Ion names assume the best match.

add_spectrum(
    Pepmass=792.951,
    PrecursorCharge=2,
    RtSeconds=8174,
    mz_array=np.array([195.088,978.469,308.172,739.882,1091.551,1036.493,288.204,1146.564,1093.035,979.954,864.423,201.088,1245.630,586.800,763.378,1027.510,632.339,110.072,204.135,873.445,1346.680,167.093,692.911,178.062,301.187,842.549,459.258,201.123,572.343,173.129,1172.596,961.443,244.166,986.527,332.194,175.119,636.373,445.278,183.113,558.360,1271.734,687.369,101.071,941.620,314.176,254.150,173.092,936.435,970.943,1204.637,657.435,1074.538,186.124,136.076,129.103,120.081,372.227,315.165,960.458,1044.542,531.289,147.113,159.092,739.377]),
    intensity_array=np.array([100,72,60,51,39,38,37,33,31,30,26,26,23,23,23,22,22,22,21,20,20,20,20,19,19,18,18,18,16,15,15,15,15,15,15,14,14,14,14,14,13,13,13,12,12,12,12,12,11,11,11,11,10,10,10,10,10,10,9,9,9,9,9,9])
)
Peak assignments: 147.11 is y1+ | 204.14 is y2+ | 332.19 is y3+ | 445.28 is y4+ | 558.36 is y5+ | 657.44 is y6+ | 842.55 is y7+ | 941.62 is y8+ | 1271.73 is y11+ | 636.37 is y11++ | 692.91 is y12++ | 201.09 is b2+ | 314.18 is b3+ | 129.10 is y1-H2O+ | 186.12 is y2-H2O+ | 315.17 is y3-NH3+ | 173.09 is a2+ | 101.07 is imm(Q)
Best hit: AELSNEVK[Carbamidomethyl]VLLQGK [good]
Molecular formula: C69H121N19O23
Theoretical neutral mass: 1583.8883 Da
Bond coverage: 10 of 13
Source protein: Myosin-9 (MYH9, P14105)
Position in protein: 1227-1240
Protein's organism: Gallus gallus

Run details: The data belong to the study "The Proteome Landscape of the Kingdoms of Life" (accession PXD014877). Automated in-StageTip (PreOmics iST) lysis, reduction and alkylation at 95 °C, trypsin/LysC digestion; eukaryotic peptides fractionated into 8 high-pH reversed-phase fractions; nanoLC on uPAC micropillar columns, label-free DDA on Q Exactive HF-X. Conditions of this sample: organism: Gallus gallus; fraction: high-pH fraction 7. The proteins were cleaved with trypsin. Peptide fragmentation: HCD.